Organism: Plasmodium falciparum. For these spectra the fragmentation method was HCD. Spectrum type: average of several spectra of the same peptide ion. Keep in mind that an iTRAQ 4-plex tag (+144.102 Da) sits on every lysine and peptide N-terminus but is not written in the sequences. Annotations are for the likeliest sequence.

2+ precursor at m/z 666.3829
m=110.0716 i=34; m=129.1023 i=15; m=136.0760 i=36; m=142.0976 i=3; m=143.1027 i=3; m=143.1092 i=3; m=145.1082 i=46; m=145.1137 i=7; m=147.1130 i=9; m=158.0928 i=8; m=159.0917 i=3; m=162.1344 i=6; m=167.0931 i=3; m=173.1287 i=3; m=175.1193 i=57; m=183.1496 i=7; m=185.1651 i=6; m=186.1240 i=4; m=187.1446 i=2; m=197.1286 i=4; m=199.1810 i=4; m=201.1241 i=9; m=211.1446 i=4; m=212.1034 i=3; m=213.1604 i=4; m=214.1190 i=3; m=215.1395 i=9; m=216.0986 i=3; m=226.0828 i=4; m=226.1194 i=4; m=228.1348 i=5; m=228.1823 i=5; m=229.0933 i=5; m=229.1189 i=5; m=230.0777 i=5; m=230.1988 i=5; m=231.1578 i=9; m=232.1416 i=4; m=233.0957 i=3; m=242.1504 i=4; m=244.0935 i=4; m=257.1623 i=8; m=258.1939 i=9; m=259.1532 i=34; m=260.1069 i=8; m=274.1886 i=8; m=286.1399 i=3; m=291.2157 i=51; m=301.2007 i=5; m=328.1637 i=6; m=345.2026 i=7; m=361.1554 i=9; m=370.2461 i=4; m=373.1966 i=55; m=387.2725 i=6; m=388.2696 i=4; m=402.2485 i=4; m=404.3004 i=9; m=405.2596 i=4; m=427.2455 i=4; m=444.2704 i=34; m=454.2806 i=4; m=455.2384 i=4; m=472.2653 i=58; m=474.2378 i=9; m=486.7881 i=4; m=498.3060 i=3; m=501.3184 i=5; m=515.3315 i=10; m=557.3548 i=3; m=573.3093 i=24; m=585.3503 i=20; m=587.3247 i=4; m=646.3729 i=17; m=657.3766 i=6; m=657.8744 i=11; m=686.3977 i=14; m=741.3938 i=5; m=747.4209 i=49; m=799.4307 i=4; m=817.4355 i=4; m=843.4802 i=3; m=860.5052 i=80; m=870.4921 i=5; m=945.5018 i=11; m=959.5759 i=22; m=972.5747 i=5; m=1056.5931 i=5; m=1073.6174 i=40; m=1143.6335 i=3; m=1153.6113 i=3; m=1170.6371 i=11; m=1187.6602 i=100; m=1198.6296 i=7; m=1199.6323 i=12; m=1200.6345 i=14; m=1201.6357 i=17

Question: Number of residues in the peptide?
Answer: Length: 10 residues.

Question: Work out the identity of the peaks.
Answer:
175.1193 y(1) +R
274.1886 y(2) +V
387.2725 y(3) +I
515.3315 y(4) +Q
646.3729 y(5) +M
747.4209 y(6) +T
860.5052 y(7) +L
959.5759 y(8) +V
1073.6174 y(9) +N
259.1532 b(1) +N
373.1966 b(2) +N
472.2653 b(3) +V
585.3503 b(4) +L
686.3977 b(5) +T
817.4355 b(6) +M
945.5018 b(7) +Q
158.0928 y(1)-NH3
257.1623 y(2)-NH3
370.2461 y(3)-NH3
498.3060 y(4)-NH3
843.4802 y(7)-NH3
1056.5931 y(9)-NH3
455.2384 b(3)-NH3
799.4307 b(6)-H2O
231.1578 a(1)
345.2026 a(2)
444.2704 a(3)
557.3548 a(4)
657.3766 prec-H2O 2+
657.8744 prec-NH3 2+
185.1651 internal VL-CO
186.1240 internal NV-CO
187.1446 internal LT-CO
197.1286 internal LT-H2O
213.1604 internal VL
214.1190 internal NV
215.1395 internal LT
233.0957 internal TM
242.1504 internal QI
260.1069 internal MQ
361.1554 internal TMQ
474.2378 internal LTMQ
145.1082 tag ion

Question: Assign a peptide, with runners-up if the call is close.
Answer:
  NNVLTMQIVR (very strong, 99%)

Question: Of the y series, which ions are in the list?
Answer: y1, y2, y3, y4, y5, y6, y7, y8 and y9.

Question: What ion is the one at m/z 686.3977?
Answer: The annotation at m/z 686.3977 is b(5), which stands for the first 5 residues (NNVLT), charge 1+.